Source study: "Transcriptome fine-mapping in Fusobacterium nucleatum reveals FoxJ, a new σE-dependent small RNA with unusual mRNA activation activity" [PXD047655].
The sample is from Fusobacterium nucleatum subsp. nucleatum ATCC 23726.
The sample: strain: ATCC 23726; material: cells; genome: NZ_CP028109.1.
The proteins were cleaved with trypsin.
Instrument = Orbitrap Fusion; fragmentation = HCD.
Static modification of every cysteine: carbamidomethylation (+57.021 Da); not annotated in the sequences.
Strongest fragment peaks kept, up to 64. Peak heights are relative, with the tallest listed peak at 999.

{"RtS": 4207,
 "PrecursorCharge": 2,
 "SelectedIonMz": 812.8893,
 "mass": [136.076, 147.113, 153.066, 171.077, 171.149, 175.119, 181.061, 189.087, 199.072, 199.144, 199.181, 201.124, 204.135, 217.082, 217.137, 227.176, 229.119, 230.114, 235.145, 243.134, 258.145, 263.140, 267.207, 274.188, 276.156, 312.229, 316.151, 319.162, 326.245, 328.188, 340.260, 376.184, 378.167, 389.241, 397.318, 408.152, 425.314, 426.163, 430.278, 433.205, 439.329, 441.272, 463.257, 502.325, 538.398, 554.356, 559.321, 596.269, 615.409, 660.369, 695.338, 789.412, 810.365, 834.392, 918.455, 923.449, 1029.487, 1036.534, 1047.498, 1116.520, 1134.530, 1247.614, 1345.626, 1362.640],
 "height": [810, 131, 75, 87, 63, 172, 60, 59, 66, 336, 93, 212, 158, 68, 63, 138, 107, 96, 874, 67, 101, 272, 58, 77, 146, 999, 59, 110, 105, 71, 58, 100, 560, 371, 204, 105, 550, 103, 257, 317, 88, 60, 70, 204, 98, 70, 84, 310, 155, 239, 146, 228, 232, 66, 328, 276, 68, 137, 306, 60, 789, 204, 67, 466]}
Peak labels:
175.12	y1
274.19	y2
430.28	y4
559.32	y5
660.37	y6
789.41	y7
918.46	y8
1047.50	y9
1134.53	y10
1247.61	y11
1362.64	y12
263.14	b2
378.17	b3
1029.49	y9-H2O
1116.52	y10-H2O
1345.63	y12-NH3
235.15	a2
171.15	int VV-CO
189.09	int SE-CO
199.07	int SE-H2O
199.14	int VV
201.12	int LS
217.08	int SE
229.12	int DL
316.15	int DLS
328.19	int VDL
136.08	imm. Y
Candidate: YVDLSEEETEGVVR 0.99
PTMs: none; Intensity explained: 53%; Cleavages seen: 11 of 13; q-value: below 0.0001; Precursor neutral mass: 1623.764 Da